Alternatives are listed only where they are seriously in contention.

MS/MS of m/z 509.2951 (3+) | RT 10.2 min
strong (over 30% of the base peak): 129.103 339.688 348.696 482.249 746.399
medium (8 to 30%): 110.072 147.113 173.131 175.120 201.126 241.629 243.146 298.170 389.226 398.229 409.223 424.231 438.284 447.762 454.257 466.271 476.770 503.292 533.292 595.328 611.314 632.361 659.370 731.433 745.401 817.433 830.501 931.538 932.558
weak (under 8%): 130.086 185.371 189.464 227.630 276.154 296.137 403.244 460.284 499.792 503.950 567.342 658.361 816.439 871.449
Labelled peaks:
276.154: y2 +KE
533.292: y4 +KE
632.361: y5 +V
731.433: y6 +V
830.501: y7 +V
931.538: y8 +T
466.271: y8^2
482.249: b4
241.629: b4^2
595.328: b5 +I
298.170: b5^2
348.696: b6^2 +T
398.229: b7^2 +V
447.762: b8^2 +V
339.688: b6-H2O^2
389.226: b7-H2O^2
503.292: parent-H2O^3
173.131: int(TV-CO)
201.126: int(TV)
110.072: H immonium
Likeliest peptide: RTSHITVVVKEKE (99%)
PTMs: none | Elemental formula: C66H116N20O21 | Theoretical neutral mass: 1524.8624 Da | Error: +0.7 ppm | Neutral mass: 1524.863 Da | Residues the ladder does not order: R1-H4, K10-E11, K12-E13

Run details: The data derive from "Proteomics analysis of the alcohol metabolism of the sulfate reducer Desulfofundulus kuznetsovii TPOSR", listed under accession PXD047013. The biological source of the sample is Desulfofundulus sp. TPOSR. Experimental condition: strain: TPOSR (DSM 110707); genome: GCF_011393055.1; material: cells; treatment: lactate (20 mM) as electron donor; time: mid-exponential phase. The proteins had been digested by trypsin. Setup: Orbitrap Exploris 480, HCD.